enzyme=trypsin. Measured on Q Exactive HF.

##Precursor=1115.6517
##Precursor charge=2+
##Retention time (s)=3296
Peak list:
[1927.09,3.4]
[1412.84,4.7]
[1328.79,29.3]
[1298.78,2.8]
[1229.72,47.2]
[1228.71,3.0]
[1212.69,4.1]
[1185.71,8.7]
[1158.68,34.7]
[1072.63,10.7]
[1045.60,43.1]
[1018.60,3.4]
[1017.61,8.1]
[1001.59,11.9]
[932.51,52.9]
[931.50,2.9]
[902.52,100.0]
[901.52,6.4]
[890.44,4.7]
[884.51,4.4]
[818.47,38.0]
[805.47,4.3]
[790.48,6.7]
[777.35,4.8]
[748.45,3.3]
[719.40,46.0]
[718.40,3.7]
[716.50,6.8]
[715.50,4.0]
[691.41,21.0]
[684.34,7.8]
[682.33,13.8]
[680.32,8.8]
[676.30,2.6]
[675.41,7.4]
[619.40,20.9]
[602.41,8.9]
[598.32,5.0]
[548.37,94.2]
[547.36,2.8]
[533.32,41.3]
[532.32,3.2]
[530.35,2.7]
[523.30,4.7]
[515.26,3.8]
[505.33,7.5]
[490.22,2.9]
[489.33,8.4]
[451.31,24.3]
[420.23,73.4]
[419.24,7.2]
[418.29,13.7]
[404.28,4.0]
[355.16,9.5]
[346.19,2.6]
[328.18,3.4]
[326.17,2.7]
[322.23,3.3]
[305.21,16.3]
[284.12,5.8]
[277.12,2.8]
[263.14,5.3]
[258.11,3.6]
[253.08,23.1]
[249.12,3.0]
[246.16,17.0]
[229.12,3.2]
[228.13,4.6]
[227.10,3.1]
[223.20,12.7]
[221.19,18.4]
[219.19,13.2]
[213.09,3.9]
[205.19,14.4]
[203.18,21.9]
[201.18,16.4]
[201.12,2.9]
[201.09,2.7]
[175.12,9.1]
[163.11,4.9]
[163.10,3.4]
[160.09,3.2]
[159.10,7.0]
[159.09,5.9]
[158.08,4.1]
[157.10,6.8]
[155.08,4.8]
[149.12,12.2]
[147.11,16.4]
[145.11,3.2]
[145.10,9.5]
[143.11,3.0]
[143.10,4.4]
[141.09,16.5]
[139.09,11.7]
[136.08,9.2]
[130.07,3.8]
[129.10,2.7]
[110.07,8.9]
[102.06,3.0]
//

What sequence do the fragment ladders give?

The 2+ precursor ion, m/z 1115.6517, has neutral mass 2229.289 Da.

y-ion ladder, read starting at the C-terminus, from H2O plus a proton (19.018):
y1 451.31: +432.29 = K(+304.21)
y2 548.37: +97.06 = P
y3 619.40: +71.03 = A
y4 748.45: +129.05 = E
y5 805.47: +57.02 = G
y6 902.52: +97.05 = P
y7 1001.59: +99.07 = V
y8 1072.63: +71.04 = A
y9 1185.71: +113.08 = L/I
y10 1298.78: +113.07 = L/I
y11 1412.84: +114.06 = N
MH+ exceeds the last y ion by 817.46, corresponding to a gap, not read here

Starting from a proton (1.007), the b series reads from the N-terminus:
b1 420.23: +419.22 = D with the terminal +304.21
b2 533.32: +113.09 = L/I
b3 719.40: +186.08 = W
b4 818.47: +99.07 = V
b5 932.51: +114.04 = N
b6 1045.60: +113.09 = L/I
b7 1158.68: +113.08 = L/I
b8 1229.72: +71.04 = A
b9 1328.79: +99.07 = V

For the matched peptide, (+304.21)-DLWVNILAVPGEAPK(+304.21), the calculated mass is 2229.298 Da. Note that the steps do not separate L from I.

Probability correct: 99%
Assigned peaks: 102.06 = immonium E, 155.08 = internal-PG, 159.09 = immonium W, 201.09 = internal-EA, 228.13 = internal-NI, 258.11 = internal-GEA, 284.12 = internal-PGE, 355.16 = internal-PGEA, 420.23 = b1, 451.31 = y1, 505.33 = a2, 533.32 = b2, 548.37 = y2, 619.40 = y3, 691.41 = a3, 719.40 = b3, 748.45 = y4, 805.47 = y5, 818.47 = b4, 884.51 = y6-H2O, 902.52 = y6, 932.51 = b5, 1001.59 = y7, 1045.60 = b6, 1072.63 = y8, 1158.68 = b7, 1185.71 = y9, 1212.69 = b8-NH3, 1229.72 = b8, 1298.78 = y10, 1328.79 = b9, 1412.84 = y11